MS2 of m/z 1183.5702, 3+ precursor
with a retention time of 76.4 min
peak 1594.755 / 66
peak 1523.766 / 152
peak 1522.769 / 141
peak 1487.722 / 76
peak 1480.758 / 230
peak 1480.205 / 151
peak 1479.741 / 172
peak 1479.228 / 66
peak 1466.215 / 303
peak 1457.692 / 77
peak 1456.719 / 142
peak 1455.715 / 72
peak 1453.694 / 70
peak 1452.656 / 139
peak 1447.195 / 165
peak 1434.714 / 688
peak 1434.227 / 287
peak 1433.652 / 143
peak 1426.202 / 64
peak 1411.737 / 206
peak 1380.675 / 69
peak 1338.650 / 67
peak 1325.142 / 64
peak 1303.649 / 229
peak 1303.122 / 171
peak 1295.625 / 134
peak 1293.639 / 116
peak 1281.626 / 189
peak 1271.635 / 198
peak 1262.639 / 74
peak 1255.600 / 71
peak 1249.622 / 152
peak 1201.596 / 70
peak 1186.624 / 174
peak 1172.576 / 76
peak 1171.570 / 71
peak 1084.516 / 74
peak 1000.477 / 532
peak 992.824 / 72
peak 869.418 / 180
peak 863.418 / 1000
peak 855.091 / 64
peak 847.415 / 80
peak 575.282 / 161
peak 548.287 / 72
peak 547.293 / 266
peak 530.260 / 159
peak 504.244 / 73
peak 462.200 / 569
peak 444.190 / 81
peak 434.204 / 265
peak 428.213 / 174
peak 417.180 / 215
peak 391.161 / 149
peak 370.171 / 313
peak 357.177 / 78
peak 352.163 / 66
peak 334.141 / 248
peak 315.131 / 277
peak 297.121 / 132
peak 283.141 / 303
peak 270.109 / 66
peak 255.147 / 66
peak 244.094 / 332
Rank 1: FADGAIPGQSPPEAM[+15.9949]DIVVDLTHK[+43.0058]HPWNAGYR (confidence 30%); else FADGAIP[+15.9949]GQSPPEAMDIVVDLTHK[+43.0058]HPWNAGYR (confidence 5%)
The peaks do not settle the modification site.
Annotated peaks, assuming the first: [(863.418, "y7"), (1000.477, "y8"), (1171.570, "y9"), (1522.769, "y12"), (1303.122, "y22(2+)"), (1487.722, "y26(2+)"), (334.141, "b3"), (391.161, "b4"), (462.200, "b5"), (575.282, "b6"), (1338.650, "b14"), (1455.715, "y26-CH4SO(2+)"), (1479.228, "y26-NH3(2+)"), (444.190, "b5-H2O"), (434.204, "a5"), (547.293, "a6"), (244.094, "int ADG"), (283.141, "int PGQ"), (315.131, "int ADGA"), (357.177, "int DGAI"), (370.171, "int PGQS"), (1172.576, "y9+i"), (1479.741, "y26-NH3(2+)+i"), (1523.766, "y12+i")]

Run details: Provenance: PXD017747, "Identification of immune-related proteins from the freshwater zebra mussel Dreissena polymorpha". The origin of the sample is Dreissena polymorpha. Proteolysis: trypsin. Mass spectrometer used: Q Exactive HF.